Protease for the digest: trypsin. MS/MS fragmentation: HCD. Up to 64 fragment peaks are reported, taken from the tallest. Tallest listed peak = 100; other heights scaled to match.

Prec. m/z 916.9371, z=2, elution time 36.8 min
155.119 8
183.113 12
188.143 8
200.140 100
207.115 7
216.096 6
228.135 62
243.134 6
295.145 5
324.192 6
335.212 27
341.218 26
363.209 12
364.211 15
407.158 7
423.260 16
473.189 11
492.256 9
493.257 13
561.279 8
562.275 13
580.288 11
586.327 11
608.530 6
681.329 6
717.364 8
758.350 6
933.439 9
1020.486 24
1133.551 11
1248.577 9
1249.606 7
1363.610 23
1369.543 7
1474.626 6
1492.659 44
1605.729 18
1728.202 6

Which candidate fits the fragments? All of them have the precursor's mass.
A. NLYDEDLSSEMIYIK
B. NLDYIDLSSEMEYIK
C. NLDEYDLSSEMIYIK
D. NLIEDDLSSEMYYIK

Which one? D, NLIEDDLSSEMYYIK.

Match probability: 0.99
Fragment ions: [(423.260, "y(3)"), (586.327, "y(4)"), (717.364, "y(5)"), (933.439, "y(7)"), (1020.486, "y(8)"), (1133.551, "y(9)"), (1248.577, "y(10)"), (1363.610, "y(11)"), (1492.659, "y(12)"), (1605.729, "y(13)"), (228.135, "b(2)"), (341.218, "b(3)"), (1474.626, "y(12)-18"), (324.192, "b(3)-17"), (200.140, "a(2)"), (243.134, "IE internal"), (473.189, "IEDD internal")]